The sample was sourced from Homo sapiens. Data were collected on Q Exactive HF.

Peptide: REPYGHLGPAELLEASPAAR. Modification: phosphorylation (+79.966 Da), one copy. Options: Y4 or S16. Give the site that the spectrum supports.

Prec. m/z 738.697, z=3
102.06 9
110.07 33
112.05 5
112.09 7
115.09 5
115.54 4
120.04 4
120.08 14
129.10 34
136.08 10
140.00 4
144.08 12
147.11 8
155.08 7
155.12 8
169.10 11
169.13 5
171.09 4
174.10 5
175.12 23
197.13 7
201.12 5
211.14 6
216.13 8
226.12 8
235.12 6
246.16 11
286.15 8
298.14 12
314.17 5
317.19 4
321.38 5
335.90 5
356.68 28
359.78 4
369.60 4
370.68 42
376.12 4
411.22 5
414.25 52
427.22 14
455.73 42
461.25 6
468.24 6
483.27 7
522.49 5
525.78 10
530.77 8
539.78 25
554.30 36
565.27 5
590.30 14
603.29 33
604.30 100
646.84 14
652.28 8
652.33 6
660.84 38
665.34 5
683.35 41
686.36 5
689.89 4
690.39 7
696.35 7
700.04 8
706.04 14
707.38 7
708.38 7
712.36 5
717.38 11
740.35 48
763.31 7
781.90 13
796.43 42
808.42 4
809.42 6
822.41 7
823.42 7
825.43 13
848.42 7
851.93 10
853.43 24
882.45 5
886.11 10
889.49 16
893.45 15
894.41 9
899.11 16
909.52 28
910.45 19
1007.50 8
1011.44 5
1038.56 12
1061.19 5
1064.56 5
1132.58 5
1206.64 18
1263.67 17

Modified at S16: REPYGHLGPAELLEAS[+79.9663]PAAR. The fragment evidence, b6 2+ at 370.68, b8 2+ at 455.73 and b6 at 740.35, agrees with S16 but not with Y4.

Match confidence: 0.99
Peak identities: imm. E 102.06 | imm. H 110.07 | imm. R-NH3 112.09 | imm. Y 136.08 | internal GP 155.08 | internal PA 169.10 | y1 175.12 | internal GPA 226.12 | y2 246.16 | b2 286.15 | internal PAE 298.14 | internal AEL 314.17 | y3 317.19 | b6 2+ 370.68 | internal PAEL 411.22 | y4 414.25 | b7 2+ 427.22 | b8 2+ 455.73 | y5-H3PO4 483.27 | b10-H2O 2+ 530.77 | b10 2+ 539.78 | y6-H3PO4 554.30 | b5 603.29 | b11 2+ 604.30 | y6 652.28 | b12 2+ 660.84 | y7-H3PO4 683.35 | precursor-H3PO4 3+ 706.04 | b13-H2O 2+ 708.38 | a6 712.36 | b13 2+ 717.38 | b6 740.35 | y7-H2O 763.31 | b14 2+ 781.90 | y8-H3PO4 796.43 | b15-H2O 2+ 808.42 | a7 825.43 | b16-H3PO4 2+ 851.93 | b7 853.43 | a8 882.45 | y8 894.41 | y9-H3PO4 909.52 | b8 910.45 | y10-H3PO4 1038.56 | y12-H3PO4 1206.64 | y13-H3PO4 1263.67